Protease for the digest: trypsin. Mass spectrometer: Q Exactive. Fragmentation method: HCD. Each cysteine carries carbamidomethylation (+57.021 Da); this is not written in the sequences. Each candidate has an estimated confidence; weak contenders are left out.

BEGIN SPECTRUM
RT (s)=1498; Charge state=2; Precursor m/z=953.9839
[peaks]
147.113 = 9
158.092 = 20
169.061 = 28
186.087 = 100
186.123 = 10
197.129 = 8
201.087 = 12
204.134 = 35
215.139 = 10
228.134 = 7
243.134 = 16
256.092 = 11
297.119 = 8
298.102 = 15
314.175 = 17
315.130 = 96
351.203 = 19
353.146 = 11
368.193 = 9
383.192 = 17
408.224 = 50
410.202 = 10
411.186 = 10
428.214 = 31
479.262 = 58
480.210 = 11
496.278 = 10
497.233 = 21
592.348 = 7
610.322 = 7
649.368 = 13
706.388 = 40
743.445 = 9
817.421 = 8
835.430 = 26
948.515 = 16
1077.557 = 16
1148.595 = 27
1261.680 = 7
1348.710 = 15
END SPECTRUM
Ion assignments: y1 = 147.11, a2 = 158.09, b2-NH3 = 169.06, b2 = 186.09, y2-H2O = 186.12, internal-AE = 201.09, y2 = 204.13, internal-EL-CO = 215.14, internal-GGI = 228.13, internal-EL = 243.13, b3-H2O = 297.12, b3-NH3 = 298.10, b3 = 315.13, y3 = 351.20, y4 = 408.22, b4-H2O = 410.20, b4-NH3 = 411.19, b4 = 428.21, y5 = 479.26, y6 = 592.35, y7 = 649.37, y8 = 706.39, y9-H2O = 817.42, y9 = 835.43, y10 = 948.52, y11 = 1077.56, y12 = 1148.60, y13 = 1261.68, y14 = 1348.71
Possible peptides:
1) NAELMSLAEIEGGIAGFGK (confidence 99%)
Modifications: none; Calculated monoisotopic mass: 1905.9506 Da; Intensity explained: 85%; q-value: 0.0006; Measured neutral mass: 1905.953 Da; Order taken from the database: N1-A2